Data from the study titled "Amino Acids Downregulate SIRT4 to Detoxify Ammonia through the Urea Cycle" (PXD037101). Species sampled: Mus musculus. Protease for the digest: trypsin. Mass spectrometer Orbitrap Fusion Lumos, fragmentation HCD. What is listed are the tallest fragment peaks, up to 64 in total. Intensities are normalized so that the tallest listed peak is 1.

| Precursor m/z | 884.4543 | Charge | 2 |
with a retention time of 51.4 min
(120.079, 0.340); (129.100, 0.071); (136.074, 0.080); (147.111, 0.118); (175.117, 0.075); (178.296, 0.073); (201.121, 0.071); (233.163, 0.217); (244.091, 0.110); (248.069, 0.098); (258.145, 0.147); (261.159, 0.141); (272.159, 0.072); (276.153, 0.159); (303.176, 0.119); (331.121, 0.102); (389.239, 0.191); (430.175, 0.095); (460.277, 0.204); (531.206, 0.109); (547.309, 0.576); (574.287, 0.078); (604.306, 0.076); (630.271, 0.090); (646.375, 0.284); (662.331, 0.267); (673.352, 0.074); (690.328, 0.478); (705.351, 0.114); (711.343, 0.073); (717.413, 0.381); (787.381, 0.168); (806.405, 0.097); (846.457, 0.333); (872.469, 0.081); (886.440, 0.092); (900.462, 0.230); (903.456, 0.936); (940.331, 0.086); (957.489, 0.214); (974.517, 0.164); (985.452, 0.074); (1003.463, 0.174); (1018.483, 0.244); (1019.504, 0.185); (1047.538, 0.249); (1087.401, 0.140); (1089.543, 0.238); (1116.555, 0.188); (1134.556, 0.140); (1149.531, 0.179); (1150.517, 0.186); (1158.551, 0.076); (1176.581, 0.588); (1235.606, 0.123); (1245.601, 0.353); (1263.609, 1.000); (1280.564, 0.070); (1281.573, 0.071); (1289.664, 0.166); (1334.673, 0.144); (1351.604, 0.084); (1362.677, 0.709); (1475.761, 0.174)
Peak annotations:
| m/z | ion |
|---|---|
| 120.08 | F immonium |
| 129.10 | y1-H2O |
| 136.07 | Y immonium |
| 147.11 | y1 |
| 201.12 | a2 |
| 261.16 | y2 |
| 574.29 | b5-H2O |
| 1003.46 | y9-NH3 |
| 1158.55 | b10-H2O |
| 1176.58 | b10 |
| 1235.61 | a11 |
| 1245.60 | b11-H2O |
| 1263.61 | b11 |
| 1289.66 | y11 |
Proposed peptides:
  IDSYLREIEGSFPNK (prob. 0.85)
Mods: none
Elemental formula: C79H122N20O26
Calculated mass: 1766.8839 Da
Matched intensity: 26%
Bond coverage: 5 of 14
Order not fixed by the main ion series: I1-Y4, L5-G10, F12-P13